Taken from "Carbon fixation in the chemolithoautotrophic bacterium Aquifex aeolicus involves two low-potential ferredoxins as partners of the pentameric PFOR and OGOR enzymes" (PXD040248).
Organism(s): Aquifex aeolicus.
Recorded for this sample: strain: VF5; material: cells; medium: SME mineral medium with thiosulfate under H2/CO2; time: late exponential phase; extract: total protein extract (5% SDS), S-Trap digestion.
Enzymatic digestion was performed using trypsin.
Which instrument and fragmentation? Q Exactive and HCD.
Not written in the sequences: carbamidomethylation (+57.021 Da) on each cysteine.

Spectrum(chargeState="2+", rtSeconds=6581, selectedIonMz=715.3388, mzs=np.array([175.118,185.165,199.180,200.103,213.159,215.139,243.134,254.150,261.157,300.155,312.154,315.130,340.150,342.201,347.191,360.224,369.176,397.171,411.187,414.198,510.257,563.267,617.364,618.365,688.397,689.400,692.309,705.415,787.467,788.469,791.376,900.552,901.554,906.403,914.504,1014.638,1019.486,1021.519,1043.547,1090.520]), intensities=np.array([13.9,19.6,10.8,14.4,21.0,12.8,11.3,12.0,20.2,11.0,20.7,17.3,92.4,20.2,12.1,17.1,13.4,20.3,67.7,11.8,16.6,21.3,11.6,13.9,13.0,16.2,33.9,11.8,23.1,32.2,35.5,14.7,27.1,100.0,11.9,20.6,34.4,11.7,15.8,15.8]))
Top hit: [Gln->pyro-Glu]-QEVALDVESEAEK [very strong, 99%]
Mods: cyclisation to pyroglutamate on the N-terminus; Calculated mass: 1428.6620 Da; Matched intensity: 48%; Cleavages seen: 7 of 12; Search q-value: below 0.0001; Taxon: Aquifex aeolicus
Fragment matches: internal-EVA 300.155 | a(3) 312.154 | b(3) 340.150 | y(3) 347.191 | b(4) 411.187 | y(5) 563.267 | y(6) 692.309 | y(7) 791.376 | y(8) 906.403 | y(9) 1019.486 | y(10) 1090.520
Likely co-fragmented peptide: QADVLIVAGTVVNK/2 at m/z 713.92, with b(2) 200.103 | y(2) 261.157 | b(3) 315.130 | y(3) 360.224 | b(4) 414.198 | y(6) 617.364 | y(7) 688.397 | y(8) 787.467 | y(9) 900.552